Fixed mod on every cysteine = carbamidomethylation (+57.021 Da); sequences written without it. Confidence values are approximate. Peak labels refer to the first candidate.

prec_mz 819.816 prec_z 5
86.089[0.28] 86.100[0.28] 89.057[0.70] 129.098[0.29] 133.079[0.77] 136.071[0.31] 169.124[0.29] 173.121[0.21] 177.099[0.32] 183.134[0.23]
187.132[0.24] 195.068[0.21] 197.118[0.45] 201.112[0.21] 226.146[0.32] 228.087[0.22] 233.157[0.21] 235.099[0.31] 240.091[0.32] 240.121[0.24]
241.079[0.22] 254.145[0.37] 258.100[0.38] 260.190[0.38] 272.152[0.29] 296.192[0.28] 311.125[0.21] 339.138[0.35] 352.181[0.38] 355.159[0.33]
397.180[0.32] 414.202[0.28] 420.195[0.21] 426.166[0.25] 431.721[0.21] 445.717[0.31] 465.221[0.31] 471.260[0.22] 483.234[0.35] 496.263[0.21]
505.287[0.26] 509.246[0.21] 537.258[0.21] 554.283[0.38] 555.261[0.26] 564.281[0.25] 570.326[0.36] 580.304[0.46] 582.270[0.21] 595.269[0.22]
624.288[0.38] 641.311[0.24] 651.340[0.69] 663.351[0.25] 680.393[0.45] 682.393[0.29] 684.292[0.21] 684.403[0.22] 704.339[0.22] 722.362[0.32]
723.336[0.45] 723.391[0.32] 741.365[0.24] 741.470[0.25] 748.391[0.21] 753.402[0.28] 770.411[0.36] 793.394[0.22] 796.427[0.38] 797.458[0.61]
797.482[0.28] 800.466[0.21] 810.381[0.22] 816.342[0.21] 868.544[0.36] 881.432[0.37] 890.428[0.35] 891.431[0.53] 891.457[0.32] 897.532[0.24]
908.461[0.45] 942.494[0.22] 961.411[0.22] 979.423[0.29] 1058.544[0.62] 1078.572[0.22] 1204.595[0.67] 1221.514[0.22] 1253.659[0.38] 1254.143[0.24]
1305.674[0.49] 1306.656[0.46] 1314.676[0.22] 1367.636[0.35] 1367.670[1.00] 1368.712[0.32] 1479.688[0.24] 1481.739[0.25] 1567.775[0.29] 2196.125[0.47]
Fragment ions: {"1204.595": "y9", "891.431": "b8-NH3", "908.461": "b8", "680.393": "y5", "723.336": "b6-NH3", "1253.659": "y22(2+)", "1367.636": "y10", "890.428": "b8-H2O", "355.159": "b3", "722.362": "b13-H2O(2+)", "445.717": "b8-H2O(2+)", "1567.775": "y12", "241.079": "b2-NH3", "942.494": "y7", "1314.676": "b12-H2O"}
Rank 1: QEPKQEPAPVVEEKPAVESGTIIASIYFDFDKYEIK
How sure: possible, 60%

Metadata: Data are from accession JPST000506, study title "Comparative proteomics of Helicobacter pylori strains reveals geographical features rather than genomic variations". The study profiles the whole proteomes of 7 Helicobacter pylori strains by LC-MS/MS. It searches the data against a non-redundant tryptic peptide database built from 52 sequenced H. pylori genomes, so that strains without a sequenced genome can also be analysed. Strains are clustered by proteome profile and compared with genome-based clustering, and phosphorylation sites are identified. Conditions of this sample: organism: Helicobacter pylori. The sample was digested using trypsin.